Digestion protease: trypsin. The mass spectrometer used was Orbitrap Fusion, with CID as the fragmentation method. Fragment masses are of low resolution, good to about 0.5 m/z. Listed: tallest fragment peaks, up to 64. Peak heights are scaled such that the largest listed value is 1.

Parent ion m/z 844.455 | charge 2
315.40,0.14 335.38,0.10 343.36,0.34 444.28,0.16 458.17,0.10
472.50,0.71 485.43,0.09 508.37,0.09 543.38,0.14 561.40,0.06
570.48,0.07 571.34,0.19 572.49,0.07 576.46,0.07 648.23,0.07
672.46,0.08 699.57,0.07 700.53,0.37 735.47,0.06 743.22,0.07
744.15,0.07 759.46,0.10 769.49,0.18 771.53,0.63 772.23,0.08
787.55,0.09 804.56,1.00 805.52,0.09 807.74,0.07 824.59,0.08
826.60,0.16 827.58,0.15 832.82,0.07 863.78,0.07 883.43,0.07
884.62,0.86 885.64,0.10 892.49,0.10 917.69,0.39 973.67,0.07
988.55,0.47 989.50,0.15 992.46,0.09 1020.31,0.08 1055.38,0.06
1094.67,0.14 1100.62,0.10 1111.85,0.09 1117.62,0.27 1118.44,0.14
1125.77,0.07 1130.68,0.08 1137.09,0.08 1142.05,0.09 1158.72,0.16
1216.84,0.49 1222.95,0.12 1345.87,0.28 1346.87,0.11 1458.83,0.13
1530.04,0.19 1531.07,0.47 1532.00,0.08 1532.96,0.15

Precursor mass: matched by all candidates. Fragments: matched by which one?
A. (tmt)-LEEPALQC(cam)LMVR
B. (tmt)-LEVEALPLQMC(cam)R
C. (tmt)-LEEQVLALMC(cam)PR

Choice B ((tmt)-LEVEALPLQMC(cam)R). Matched b and y ions stand at 5 for A, 15 for B and 5 for C.

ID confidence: 0.99
Assignments: y2 +C(cam)R at 335.38; y6 at 804.56; y7 +L at 917.69; y8 +A at 988.55; y9 +E at 1117.62; y10 +V at 1216.84; y11 +E at 1345.87; b1 +(tmt)-L at 343.36; b2 +E at 472.50; b3 +V at 571.34; b4 +E at 700.53; b5 +A at 771.53; b6 +L at 884.62; b8 +PL at 1094.67; b9 +Q at 1222.95; y4-H2O at 576.46; y6-NH3 at 787.55; y9-NH3 at 1100.62; a1 at 315.40; a2 at 444.28; a3 at 543.38; a4 at 672.46; b3 13C at 572.49; y6 13C at 805.52; b6 13C at 885.64; y8 13C at 989.50; y9 13C at 1118.44; y11 13C at 1346.87